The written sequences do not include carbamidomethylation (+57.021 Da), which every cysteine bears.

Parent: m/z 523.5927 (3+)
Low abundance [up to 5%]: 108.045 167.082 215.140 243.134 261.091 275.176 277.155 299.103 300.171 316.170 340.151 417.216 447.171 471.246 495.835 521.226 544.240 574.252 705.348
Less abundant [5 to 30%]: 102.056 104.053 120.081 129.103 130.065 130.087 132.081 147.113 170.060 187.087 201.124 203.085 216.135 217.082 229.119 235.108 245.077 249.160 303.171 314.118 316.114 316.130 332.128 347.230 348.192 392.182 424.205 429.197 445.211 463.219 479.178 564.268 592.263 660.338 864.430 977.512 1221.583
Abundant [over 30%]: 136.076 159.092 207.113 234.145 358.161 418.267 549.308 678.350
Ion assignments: 147.113 [y1], 234.145 [y2], 347.230 [y3], 418.267 [y4], 549.308 [y5], 678.350 [y6], 864.430 [y7], 977.512 [y8], 1221.583 [y10], 235.108 [b2], 348.192 [b3], 463.219 [b4], 592.263 [b5], 705.348 [b6], 129.103 [y1-H2O], 130.087 [y1-NH3], 216.135 [y2-H2O], 201.124 [y4-NH3 2+], 660.338 [y6-H2O], 424.205 [y7-NH3 2+], 445.211 [b4-H2O], 574.252 [b5-H2O], 207.113 [a2], 564.268 [a5], 203.085 [internal MA], 215.140 [internal EL-CO], 217.082 [internal DE-CO], 229.119 [internal ID], 243.134 [internal EL], 245.077 [internal DE], 249.160 [internal YI-CO], 261.091 [internal EM], 277.155 [internal YI], 300.171 [internal LW], 314.118 [internal EMA-H2O], 316.130 [internal WE], 316.170 [internal MAL], 332.128 [internal EMA], 340.151 [internal IDE-H2O], 358.161 [internal IDE], 392.182 [internal YID], 447.171 [internal WEM], 471.246 [internal IDEL], 521.226 [internal YIDE], 544.240 [internal DELW], 102.056 [imm E], 104.053 [imm M], 136.076 [imm Y], 159.092 [imm W]
ID: AYIDELWEMALSK 99%
Mods: none; Bond coverage: 11 of 12; From protein: Exocyst complex component 6B (EXOC6B, Q9Y2D4); Protein positions: 368-380; Taxon: Homo sapiens; Precursor neutral mass: 1567.756 Da; Order not fixed by the main ion series: A1-Y2

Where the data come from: In terms of species, the sample is from Homo sapiens. Experimental condition: material: bladder tissue; method: LC-MS/MS, Q Exactive HF. Proteins were proteolysed with trypsin. Fragment ions were generated by HCD.